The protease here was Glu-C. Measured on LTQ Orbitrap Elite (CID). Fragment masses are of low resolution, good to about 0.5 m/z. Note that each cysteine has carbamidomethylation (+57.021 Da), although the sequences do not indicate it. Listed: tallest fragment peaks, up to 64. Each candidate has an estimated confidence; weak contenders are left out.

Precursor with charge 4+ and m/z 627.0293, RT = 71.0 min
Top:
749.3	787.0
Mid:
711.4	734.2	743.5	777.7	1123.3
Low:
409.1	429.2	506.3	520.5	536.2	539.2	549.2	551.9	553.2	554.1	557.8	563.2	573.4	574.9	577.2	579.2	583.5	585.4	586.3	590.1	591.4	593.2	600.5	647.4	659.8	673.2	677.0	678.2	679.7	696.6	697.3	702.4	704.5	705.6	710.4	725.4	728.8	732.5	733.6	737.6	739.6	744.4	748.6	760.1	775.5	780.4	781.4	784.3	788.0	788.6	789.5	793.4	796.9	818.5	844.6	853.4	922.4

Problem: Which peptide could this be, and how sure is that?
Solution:
1) KYHPAGLDEPDENWNHPEDIE, probability 99%

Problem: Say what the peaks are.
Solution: {"b_9^2": 506.3, "b_5-H2O": 579.2, "b_12^2": 677.0, "b_19^3 or b_7-H2O": 749.3, "b_20^3": 787.0, "y_7": 853.4}

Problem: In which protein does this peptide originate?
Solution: Uncharacterized calcium-binding protein C613.03 (SPCC613.03, O74903), residues 132 to 152.

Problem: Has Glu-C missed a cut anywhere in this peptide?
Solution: 2, C-terminal to E12 and E18.